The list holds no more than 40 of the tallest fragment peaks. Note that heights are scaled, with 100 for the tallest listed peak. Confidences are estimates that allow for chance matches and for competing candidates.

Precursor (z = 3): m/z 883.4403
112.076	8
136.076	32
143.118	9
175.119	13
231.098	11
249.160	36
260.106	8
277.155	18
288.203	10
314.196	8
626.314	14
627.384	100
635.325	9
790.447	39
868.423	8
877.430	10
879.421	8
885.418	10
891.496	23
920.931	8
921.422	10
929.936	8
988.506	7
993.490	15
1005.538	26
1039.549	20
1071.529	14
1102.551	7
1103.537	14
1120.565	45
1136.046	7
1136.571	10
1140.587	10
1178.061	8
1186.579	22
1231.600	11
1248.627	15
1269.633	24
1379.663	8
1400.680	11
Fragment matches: 175.119 y1+ | 288.203 y2+ | 627.384 y5+ | 314.196 y5++ | 790.447 y6+ | 891.496 y7+ | 1005.538 y8+ | 1120.565 y9+ | 1248.627 y10+ | 1379.663 y11+ | 1071.529 y17++ | 1136.046 y18++ | 1186.579 y19++ | 277.155 b2+ | 1039.549 b8+ | 1140.587 b9+ | 1269.633 b10+ | 635.325 b10++ | 1400.680 b11+ | 929.936 b15++ | 988.506 y8-NH3+ | 1102.551 y9-H2O+ | 1103.537 y9-NH3+ | 1231.600 y10-NH3+ | 1178.061 y19-NH3++ | 626.314 b10-H2O++ | 920.931 b15-H2O++ | 921.422 b15-NH3++ | 249.160 a2+ | 877.430 precursor-H2O+++ | 231.098 internal TE | 260.106 internal MQ | 136.076 immonium Y | 143.118 immonium K(ac)
Assignment: LYTEKAYK[+42.0106]TEMQDNTYPEILR (fair) / LYTEK[+42.0106]AYKTEMQDNTYPEILR (speculative)
Protein match: ATP-dependent RNA helicase DHX15 (DHX15, O43143) | Position in protein: 484-504

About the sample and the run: The sample comes from Homo sapiens. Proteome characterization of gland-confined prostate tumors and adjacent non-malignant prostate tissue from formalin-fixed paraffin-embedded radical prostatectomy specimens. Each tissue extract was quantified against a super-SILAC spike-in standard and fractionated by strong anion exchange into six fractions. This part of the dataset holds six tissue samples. The sample: material: FFPE prostate tissue; extract: whole cell protein extract; method: super-SILAC spike-in, SAX fractionation, Q Exactive. The enzyme used for digestion was trypsin. Fragmentation method: HCD.